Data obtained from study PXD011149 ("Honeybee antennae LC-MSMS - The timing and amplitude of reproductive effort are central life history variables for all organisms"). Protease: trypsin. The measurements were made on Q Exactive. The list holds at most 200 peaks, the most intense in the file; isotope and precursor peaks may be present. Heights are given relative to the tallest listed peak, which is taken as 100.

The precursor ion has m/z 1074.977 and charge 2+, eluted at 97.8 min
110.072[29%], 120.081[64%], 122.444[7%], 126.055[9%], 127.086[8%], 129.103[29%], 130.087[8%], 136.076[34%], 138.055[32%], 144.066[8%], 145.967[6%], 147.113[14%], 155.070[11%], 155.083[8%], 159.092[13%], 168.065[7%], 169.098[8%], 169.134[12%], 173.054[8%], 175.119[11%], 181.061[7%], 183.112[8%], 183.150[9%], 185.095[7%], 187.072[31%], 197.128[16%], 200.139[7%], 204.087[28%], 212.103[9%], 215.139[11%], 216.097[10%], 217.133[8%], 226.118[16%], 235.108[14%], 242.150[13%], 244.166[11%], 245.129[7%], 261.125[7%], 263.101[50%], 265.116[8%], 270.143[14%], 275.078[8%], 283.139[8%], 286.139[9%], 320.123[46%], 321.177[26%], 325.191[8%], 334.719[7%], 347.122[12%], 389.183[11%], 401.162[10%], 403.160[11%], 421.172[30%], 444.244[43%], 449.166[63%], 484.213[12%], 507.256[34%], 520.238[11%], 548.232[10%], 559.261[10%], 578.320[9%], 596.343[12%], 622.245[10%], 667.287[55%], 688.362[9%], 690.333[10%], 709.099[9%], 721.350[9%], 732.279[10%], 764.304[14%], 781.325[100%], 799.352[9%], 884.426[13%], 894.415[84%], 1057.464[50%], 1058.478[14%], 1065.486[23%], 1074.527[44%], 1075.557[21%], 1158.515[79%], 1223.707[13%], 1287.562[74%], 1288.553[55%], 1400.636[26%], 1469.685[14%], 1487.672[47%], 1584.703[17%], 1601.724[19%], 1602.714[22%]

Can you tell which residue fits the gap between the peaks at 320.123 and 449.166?
Gap: 129.043 | Match: glutamate (E) | Residue mass: 129.043

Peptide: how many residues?
18 residues.

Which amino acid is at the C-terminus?
Residue: lysine (K).

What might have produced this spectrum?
{"FDGEVNSIETYLNC(cam)WSSK": "99%"}

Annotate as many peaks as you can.
781.325	y6
894.415	y7
1158.515	y9
1287.562	y10
120.081	immonium F
449.166	b4
667.287	y5
263.101	b2
1057.464	y8
1487.672	y12
320.123	b3
507.256	y4
136.076	immonium Y
187.072	internal GE
421.172	a4
129.103	y1-H2O
321.177	y3
1400.636	y11
1602.714	y13 isotope
1601.724	y13
1584.703	y13-NH3
147.113	y1
764.304	y6-NH3
1469.685	y12-H2O
235.108	a2
159.092	immonium W
520.238	a5
732.279	b7-NH3
548.232	b5
401.162	internal DGEV
286.139	internal GEV
275.078	internal NC(cam)
265.116	internal TY
130.087	y1-NH3
173.054	internal DG

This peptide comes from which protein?
GTP cyclohydrolase 1 (LOC552075, A0A7M7RCS3), residues 158 to 175.

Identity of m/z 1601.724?
It is y13 at m/z 1601.724: the last 13 residues (NSIETYLNCWSSK), charge 1+.

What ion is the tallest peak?
The ion y6 accounts for m/z 781.325: the last 6 residues (NCWSSK), charge 1+.

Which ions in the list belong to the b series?
b2, b3, b4 and b5.